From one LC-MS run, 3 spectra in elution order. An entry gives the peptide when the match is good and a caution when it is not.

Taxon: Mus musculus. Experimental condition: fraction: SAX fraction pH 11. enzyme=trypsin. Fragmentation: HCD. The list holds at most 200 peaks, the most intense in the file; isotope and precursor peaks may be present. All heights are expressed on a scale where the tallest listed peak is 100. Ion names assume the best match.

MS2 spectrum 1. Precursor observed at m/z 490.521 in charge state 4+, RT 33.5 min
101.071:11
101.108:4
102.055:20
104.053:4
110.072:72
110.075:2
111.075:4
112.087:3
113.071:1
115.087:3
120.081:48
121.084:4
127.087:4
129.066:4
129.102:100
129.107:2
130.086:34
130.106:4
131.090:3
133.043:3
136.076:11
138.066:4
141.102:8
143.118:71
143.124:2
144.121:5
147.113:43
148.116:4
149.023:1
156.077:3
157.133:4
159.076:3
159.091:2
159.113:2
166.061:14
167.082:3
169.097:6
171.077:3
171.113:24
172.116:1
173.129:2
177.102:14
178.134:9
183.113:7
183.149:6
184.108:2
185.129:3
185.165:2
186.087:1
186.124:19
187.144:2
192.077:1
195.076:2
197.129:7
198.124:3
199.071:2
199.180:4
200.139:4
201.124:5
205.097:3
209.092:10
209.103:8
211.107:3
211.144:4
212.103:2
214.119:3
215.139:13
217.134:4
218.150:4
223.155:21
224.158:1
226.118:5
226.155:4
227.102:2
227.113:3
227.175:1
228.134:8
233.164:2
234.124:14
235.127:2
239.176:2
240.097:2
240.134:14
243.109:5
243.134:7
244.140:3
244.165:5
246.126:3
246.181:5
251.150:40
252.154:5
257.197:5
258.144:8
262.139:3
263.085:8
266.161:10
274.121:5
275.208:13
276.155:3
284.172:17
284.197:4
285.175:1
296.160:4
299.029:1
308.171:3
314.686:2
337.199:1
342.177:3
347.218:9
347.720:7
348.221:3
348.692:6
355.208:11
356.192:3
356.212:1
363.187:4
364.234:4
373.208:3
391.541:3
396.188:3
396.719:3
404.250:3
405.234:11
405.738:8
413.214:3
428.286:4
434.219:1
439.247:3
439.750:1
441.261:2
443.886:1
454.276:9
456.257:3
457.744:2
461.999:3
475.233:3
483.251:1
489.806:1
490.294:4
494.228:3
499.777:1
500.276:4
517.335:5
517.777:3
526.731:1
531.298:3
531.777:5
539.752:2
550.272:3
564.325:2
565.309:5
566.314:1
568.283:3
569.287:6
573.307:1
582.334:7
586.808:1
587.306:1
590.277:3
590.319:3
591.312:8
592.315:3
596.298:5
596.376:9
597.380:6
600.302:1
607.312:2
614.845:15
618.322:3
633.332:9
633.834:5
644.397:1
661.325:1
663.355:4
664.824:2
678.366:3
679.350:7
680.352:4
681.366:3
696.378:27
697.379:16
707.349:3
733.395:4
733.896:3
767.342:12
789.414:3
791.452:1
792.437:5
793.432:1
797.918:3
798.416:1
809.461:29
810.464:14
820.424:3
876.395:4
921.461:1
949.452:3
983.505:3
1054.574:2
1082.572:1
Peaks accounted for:
  147.113 y1
  275.208 y2
  404.250 y3
  517.335 y4
  733.395 y12²⁺
  797.918 y13²⁺
  461.999 y15⁴⁺
  251.150 b2
  364.234 b3
  531.298 b9²⁺
  129.102 y1-H2O
  130.086 y1-NH3
  257.197 y2-H2O
  314.686 y5-H2O²⁺
  696.378 y11-NH3²⁺
  661.325 b6-NH3
  223.155 a2
  356.192 int. QQV
  413.214 int. GQQV
  101.071 Q immonium
  101.108 K immonium
  102.055 E immonium
  110.072 H immonium
  112.087 R-NH3 immonium
  111.075 H immonium isotope
  130.106 y1-H2O isotope
  131.090 y1-NH3 isotope
  148.116 y1 isotope
  224.158 a2 isotope
  252.154 b2 isotope
  733.896 y12²⁺ isotope
  798.416 y13²⁺ isotope
Proposed peptides:
1. LHLEGQQVRNHELEKK with an M+1 precursor	0.90

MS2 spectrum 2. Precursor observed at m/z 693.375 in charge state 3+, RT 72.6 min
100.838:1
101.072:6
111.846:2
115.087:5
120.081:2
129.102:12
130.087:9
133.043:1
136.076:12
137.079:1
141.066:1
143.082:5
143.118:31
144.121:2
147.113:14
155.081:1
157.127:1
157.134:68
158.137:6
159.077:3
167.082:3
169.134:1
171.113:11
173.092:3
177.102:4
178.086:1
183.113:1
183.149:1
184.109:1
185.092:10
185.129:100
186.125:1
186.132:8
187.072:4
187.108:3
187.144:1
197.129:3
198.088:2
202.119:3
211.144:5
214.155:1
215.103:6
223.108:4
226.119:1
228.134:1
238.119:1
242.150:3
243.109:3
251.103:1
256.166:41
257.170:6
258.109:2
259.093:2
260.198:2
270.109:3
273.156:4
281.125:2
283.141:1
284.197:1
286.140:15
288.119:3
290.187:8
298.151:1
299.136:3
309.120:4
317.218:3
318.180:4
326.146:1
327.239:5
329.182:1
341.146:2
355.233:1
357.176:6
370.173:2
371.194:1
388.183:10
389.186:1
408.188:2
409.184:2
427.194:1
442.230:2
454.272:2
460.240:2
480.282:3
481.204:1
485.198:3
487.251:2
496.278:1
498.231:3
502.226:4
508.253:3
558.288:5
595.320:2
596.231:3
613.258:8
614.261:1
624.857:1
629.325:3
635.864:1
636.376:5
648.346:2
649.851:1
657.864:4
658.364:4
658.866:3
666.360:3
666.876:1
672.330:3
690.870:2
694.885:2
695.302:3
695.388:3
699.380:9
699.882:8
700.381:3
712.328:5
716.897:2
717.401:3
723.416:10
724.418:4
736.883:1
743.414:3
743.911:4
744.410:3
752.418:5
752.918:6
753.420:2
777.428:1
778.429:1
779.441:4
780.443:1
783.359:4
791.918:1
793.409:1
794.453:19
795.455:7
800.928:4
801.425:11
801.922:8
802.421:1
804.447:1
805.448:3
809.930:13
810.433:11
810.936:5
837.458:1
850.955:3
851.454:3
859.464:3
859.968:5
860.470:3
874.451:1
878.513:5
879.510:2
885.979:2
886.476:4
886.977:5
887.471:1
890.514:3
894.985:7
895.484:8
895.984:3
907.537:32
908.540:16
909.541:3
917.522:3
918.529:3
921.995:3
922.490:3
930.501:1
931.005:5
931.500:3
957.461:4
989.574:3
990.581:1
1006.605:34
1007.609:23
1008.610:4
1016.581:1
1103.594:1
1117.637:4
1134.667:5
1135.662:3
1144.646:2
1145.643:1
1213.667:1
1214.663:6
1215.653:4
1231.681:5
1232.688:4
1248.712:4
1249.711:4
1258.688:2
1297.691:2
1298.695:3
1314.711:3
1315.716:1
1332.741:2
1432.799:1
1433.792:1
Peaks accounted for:
  147.113 y1
  260.198 y2
  317.218 y3
  480.282 y4
  723.416 y6
  794.453 y7
  907.537 y8
  454.272 y8²⁺
  1006.605 y9
  1134.667 y10
  1248.712 y11
  624.857 y11²⁺
  185.129 b2
  256.166 b3
  355.233 b4
  129.102 y1-H2O
  130.087 y1-NH3
  777.428 y7-NH3
  890.514 y8-NH3
  989.574 y9-NH3
  1117.637 y10-NH3
  1231.681 y11-NH3
  157.134 a2
  327.239 a4
  115.087 int. AA-CO
  141.066 int. AS-H2O
  143.082 int. AA
  143.118 int. AV-CO
  155.081 int. AT-H2O
  159.077 int. AS
  171.113 int. AV
  173.092 int. AT
  228.134 int. QV
  242.150 int. AAV
  243.109 int. NQ
  284.197 int. VLA
  101.072 Q immonium
  136.076 Y immonium
  137.079 Y immonium isotope
  144.121 int. AV-CO isotope
  158.137 a2 isotope
  186.132 b2 isotope
  257.170 b3 isotope
  724.418 y6 isotope
  778.429 y7-NH3 isotope
  795.455 y7 isotope
  908.540 y8 isotope
  909.541 y8 2nd isotope
  990.581 y9-NH3 isotope
  1007.609 y9 isotope
  1008.610 y9 2nd isotope
  1135.662 y10 isotope
  1232.688 y11-NH3 isotope
  1249.711 y11 isotope
Proposed peptides:
1. LAAVD(cam)ATMNQVLASRYGIK	0.20
2. LAAVDATM(cam)NQVLASRYGIK	0.15
3. (cam)-LAAVDATMNQVLASRYGIK	0.10
The fragments leave the site open.

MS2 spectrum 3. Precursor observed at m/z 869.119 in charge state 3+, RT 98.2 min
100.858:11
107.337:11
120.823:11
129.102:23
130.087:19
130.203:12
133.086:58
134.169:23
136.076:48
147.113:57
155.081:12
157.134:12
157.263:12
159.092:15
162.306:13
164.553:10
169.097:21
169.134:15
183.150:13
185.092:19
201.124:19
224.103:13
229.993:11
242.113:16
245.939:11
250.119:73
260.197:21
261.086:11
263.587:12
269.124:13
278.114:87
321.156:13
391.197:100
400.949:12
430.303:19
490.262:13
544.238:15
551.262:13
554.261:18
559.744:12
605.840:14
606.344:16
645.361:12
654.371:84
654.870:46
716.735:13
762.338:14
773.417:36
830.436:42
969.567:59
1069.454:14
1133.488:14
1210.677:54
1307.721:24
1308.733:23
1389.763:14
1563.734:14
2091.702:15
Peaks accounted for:
  147.113 y1
  260.197 y2
  430.303 y4
  969.567 y9
  1210.677 y12
  605.840 y12²⁺
  1307.721 y13
  654.371 y13²⁺
  278.114 b2
  391.197 b3
  554.261 b4
  129.102 y1-H2O
  130.087 y1-NH3
  645.361 y13-H2O²⁺
  261.086 b2-NH3
  250.119 a2
  155.081 int. PG
  185.092 int. SP
  201.124 int. LS
  224.103 int. PSG-H2O
  242.113 int. PSG
  544.238 int. PSGNTS
  136.076 Y immonium
  606.344 y12²⁺ isotope
  654.870 y13²⁺ isotope
  1308.733 y13 isotope
Proposed peptides:
1. NYLYLSPSGNTSPPGSPTQNVGLLK with an M+1 precursor	0.90